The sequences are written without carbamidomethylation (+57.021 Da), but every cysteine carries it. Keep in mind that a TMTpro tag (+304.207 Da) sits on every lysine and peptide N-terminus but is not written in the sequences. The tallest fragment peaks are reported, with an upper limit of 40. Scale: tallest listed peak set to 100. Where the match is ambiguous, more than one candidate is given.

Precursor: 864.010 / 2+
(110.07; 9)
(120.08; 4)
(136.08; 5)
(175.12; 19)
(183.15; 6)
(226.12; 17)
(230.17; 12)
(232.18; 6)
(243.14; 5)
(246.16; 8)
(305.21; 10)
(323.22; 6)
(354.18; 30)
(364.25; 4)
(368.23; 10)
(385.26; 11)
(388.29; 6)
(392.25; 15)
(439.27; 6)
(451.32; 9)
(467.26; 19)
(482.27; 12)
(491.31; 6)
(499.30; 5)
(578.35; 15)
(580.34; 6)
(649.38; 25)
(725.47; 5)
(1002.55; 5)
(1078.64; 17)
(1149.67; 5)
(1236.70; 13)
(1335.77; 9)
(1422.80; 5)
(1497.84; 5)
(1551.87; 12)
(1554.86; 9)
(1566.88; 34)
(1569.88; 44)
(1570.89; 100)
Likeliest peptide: SVSAPQQIINPIR
Confidence: 0.99
PTMs: only the fixed ones
Calculated monoisotopic mass: 1726.0062 Da
Cleavages seen: 8 of 12
Order taken from the database: P5-Q7, P11-I12
Labelled peaks: 175.12 y1, 385.26 y3, 499.30 y4, 725.47 y6, 1078.64 y9, 1149.67 y10, 1236.70 y11, 1335.77 y12, 392.25 b1, 491.31 b2, 578.35 b3, 649.38 b4, 1002.55 b7, 368.23 y3-NH3, 482.27 y4-NH3, 1422.80 b11-NH3, 364.25 a1, 354.18 int(PQQ), 467.26 int(PQQI), 580.34 int(PQQII), 305.21 whole tag

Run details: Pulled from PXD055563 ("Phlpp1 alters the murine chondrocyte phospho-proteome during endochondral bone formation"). The sample was sourced from Mus musculus. Conditions of this sample: material: chondrocytes; extract: total protein (unenriched); fraction: 07. Enzyme: trypsin. The peptides were measured on Orbitrap Fusion Lumos.